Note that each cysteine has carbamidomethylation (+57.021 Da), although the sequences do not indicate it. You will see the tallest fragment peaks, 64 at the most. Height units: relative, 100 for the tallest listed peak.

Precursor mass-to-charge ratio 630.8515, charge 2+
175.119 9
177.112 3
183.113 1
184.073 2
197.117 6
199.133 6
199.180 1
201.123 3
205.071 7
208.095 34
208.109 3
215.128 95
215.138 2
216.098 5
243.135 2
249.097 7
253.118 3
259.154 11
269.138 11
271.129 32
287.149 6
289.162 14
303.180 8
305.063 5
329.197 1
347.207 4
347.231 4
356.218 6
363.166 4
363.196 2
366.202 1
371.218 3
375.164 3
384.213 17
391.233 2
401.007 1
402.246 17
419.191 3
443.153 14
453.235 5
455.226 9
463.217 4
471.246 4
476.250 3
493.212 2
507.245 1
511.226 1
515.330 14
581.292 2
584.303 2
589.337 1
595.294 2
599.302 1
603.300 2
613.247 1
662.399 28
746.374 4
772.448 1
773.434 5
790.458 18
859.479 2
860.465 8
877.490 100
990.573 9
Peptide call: (+27.99)-ELISQFLLNR 85%
Bond coverage: 8 of 9
From protein: Alpha-1-antitrypsin 1-4 (Serpina1d, Q00897)
Position in protein: 288-297
Measured neutral mass: 1259.688 Da
Order not fixed by the main ion series: E1-L2
Labelled peaks: y7 at 877.490, b2 at 271.129, y5 at 662.399, y6 at 790.458, y3 at 402.246, b3 at 384.213, y4 at 515.330, y2 at 289.162, y8 at 990.573, y1 at 175.119, y7-NH3 at 860.465, a3 at 356.218, b4-H2O at 453.235, int SQ at 216.098, y6-NH3 at 773.434, int SQF at 363.166, b6 at 746.374, b4 at 471.246, int IS at 201.123, b2-H2O at 253.118, int ISQF at 476.250, b5-H2O at 581.292, y7-H2O at 859.479, a2 at 243.135, int IS-H2O at 183.113, b3-H2O at 366.202, b5 at 599.302

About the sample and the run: The biological source of the sample is Mus musculus. Sample details: material: cerebrospinal fluid. The peptides come from proteins digested with trypsin. The instrument was Q Exactive HF, and the fragmentation method was HCD.